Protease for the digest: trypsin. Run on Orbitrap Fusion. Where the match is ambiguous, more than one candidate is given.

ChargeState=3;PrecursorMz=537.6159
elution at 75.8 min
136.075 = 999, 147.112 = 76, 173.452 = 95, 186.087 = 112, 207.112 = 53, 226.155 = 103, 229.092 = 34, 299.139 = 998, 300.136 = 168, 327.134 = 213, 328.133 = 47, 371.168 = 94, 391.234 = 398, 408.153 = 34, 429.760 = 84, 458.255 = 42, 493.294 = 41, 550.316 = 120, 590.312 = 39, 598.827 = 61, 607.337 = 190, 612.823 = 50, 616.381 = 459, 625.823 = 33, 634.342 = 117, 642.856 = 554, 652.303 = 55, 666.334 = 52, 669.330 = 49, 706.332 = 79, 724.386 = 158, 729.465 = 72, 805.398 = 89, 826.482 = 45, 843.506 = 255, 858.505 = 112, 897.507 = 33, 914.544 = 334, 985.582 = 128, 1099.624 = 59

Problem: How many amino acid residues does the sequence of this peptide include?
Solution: Peptide length = 14 residues.

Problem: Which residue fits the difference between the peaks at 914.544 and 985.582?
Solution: Gap: 71.038 | Match: alanine (A) | Residue mass: 71.037

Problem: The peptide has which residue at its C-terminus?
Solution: Lysine [K].

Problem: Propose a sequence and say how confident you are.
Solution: YYANNAANLPKPFK (confidence 0.99)

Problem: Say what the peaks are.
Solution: 136.075 is imm. Y, 147.112 is y1+, 186.087 is internal AN, 226.155 is internal PK, 229.092 is internal NN, 299.139 is a2+, 327.134 is b2+, 371.168 is internal ANNA, 391.234 is y3+, 493.294 is y9++, 550.316 is y10++, 598.827 is y11-NH3++, 607.337 is y11++, 616.381 is y5+, 634.342 is y12-NH3++, 642.856 is y12++, 724.386 is y13++, 729.465 is y6+, 826.482 is y7-NH3+, 843.506 is y7+, 914.544 is y8+, 985.582 is y9+, 1099.624 is y10+

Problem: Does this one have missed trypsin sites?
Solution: No, none.

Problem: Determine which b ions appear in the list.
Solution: b2.

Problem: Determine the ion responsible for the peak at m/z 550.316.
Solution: m/z 550.316: y10++, the last 10 residues (NAANLPKPFK), charge 2+.